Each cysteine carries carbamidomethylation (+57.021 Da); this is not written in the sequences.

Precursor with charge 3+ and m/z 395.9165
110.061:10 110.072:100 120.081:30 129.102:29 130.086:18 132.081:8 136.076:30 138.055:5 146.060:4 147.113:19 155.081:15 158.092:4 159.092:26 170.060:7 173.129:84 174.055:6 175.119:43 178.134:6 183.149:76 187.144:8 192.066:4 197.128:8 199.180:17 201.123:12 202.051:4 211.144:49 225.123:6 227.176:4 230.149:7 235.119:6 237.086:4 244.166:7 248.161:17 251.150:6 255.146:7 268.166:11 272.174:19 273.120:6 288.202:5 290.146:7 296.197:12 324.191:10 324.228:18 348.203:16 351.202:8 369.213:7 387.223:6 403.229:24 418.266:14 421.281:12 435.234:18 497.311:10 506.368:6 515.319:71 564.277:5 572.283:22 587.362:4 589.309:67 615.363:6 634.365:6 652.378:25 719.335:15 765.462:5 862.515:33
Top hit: PLLPLHPGLTK - firm, 99%
Modifications: none; Formula: C57H96N14O13; Theoretical neutral mass: 1184.7281 Da; Error: -0.4 ppm; Share of listed intensity explained: 53%; Cleavages seen: 8 of 10; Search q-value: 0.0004
What each peak is: {"147.113": "y1", "248.161": "y2", "418.266": "y4", "515.319": "y5", "652.378": "y6", "765.462": "y7", "862.515": "y8", "211.144": "b2", "324.228": "b3", "421.281": "b4", "129.102": "y1-H2O", "130.086": "y1-NH3", "230.149": "y2-H2O", "201.123": "y4-NH3 2+", "497.311": "y5-H2O", "634.365": "y6-H2O", "183.149": "a2", "155.081": "int(PG)", "199.180": "int(LL-CO)", "227.176": "int(LL)", "235.119": "int(HP)", "251.150": "int(LH)", "268.166": "int(PGL)", "348.203": "int(PLH)", "369.213": "int(PGLT)", "615.363": "int(PLHPGL)", "110.072": "imm. H"}

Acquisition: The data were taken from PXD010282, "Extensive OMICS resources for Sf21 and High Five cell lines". Organisms in this study: Spodoptera frugiperda and Trichoplusia ni. The sample: strain: Sf21; material: cells; extract: tryptic peptides, high pH reversed-phase prefractionated; method: MaxQuant Andromeda peak list, HCD FTMS. Proteolysis was carried out with trypsin. The software merged each recognised isotope cluster into one peak at charge 1.